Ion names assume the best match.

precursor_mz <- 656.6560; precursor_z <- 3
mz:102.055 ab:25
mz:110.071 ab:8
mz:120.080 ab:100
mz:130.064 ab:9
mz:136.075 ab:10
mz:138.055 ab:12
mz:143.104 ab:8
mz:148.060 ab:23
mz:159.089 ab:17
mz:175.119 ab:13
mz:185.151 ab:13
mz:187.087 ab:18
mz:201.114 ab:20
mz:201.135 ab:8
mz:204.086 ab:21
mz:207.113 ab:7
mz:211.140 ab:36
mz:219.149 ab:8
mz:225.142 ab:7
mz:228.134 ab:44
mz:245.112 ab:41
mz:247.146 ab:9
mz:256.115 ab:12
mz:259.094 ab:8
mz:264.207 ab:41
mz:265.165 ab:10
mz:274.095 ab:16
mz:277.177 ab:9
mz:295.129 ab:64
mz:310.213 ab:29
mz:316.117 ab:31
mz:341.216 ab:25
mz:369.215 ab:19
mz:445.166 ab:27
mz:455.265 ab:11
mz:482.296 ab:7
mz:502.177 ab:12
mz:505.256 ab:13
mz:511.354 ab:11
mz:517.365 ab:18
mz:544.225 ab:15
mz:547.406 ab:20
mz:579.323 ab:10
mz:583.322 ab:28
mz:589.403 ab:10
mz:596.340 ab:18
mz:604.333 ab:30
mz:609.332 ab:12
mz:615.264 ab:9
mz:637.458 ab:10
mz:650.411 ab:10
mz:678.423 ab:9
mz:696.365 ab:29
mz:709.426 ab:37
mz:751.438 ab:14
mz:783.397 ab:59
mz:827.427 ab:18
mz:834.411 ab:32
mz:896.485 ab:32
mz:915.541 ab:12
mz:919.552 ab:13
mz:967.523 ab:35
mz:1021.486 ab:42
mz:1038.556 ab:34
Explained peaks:
102.055  imm. E
136.075  imm. Y
175.119  y1
316.117  b3
544.225  b5
609.332  y5
615.264  b6
696.365  y6
783.397  y7
896.485  y8
967.523  y9
1038.556  y10
Best hit: (+27.99)-SAEEVASDIAALSSYGTIR
Match confidence: 80%
Next best: S(+27.99)AEEVASDIAALSSYGTIR (10%)
Neutral mass: 1966.946 Da

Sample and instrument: The digest was prepared with trypsin.